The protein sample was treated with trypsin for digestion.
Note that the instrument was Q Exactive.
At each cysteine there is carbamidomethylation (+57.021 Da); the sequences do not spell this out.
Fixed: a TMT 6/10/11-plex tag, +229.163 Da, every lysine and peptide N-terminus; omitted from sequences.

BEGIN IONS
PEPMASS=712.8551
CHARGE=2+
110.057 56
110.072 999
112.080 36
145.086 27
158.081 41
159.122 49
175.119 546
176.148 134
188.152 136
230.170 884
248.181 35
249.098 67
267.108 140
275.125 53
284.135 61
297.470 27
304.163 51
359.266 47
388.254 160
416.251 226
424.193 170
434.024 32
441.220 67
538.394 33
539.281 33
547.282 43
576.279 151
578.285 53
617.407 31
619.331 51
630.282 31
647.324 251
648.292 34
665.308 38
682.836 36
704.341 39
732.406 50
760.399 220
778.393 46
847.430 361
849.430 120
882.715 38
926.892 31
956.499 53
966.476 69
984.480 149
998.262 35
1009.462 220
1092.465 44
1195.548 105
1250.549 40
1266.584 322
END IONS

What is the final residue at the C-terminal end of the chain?
R, arginine.

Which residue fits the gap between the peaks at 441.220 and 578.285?
The residue matching the gap of 137.065 is histidine (H), residue mass 137.059.

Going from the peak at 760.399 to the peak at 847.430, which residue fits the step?
Peak-to-peak difference 87.031; matches serine (S), residue mass 87.032.

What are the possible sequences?
WCALSHHER (almost certain)

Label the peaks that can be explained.
175.119: y1 | 304.163: y2 | 441.220: y3 | 578.285: y4 | 665.308: y5 | 778.393: y6 | 849.430: y7 | 1009.462: y8 | 416.251: b1 | 576.279: b2 | 647.324: b3 | 760.399: b4 | 847.430: b5 | 984.480: b6 | 424.193: y3-NH3 | 648.292: y5-NH3 | 966.476: b6-H2O | 388.254: a1 | 619.331: a3 | 732.406: a4 | 956.499: a6 | 704.341: precursor-NH3++ | 249.098: HE-H2O internal | 267.108: HE internal | 275.125: HH internal | 110.072: H immonium | 230.170: whole tag